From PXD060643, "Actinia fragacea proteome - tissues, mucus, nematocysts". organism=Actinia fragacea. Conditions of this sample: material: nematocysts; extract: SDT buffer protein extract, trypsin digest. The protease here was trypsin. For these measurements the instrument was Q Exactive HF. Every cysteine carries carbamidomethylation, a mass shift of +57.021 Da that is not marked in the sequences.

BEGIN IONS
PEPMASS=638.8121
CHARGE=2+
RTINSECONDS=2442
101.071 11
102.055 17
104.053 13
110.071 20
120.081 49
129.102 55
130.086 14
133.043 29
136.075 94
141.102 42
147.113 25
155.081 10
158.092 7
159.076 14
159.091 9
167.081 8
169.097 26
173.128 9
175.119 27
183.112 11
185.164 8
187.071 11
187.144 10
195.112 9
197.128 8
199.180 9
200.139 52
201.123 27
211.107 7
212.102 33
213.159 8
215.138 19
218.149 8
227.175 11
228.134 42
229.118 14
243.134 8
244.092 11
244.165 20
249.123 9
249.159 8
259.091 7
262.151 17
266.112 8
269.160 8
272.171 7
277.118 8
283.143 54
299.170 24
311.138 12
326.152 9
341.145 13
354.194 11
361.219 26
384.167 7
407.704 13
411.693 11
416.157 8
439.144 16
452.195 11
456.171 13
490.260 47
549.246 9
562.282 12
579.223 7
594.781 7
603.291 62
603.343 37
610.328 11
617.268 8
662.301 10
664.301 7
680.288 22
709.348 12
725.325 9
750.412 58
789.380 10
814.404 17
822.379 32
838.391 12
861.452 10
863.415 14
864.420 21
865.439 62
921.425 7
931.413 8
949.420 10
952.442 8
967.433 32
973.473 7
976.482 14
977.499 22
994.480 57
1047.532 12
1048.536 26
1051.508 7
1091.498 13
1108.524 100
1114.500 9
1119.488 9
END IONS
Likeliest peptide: APNEDFIEVSR
Match confidence: 99%
Other contenders: none close
Elemental formula: C55H85N15O20
Calculated monoisotopic mass: 1275.6095 Da
Bond coverage: 10 of 10
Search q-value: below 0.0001
From protein: cAMP-dependent protein kinase type I-alpha regulatory subunit-like (LOC116297258, A0A6P8I9I1)
Position in protein: 304-314
Observed mass: 1275.610 Da
Stretches of unproven order: none
Matched peaks:
102.06,imm(E)
120.08,imm(F)
141.10,a2
158.09,y1-17
169.10,b2
175.12,y1
262.15,y2
266.11,b3-17
283.14,b3
341.15,internal-PNE
361.22,y3
456.17,internal-PNED
490.26,y4
594.78,y10-17^2
603.29,y10^2
603.34,y5
750.41,y6
865.44,y7
994.48,y8
1091.50,y9-17
1108.52,y9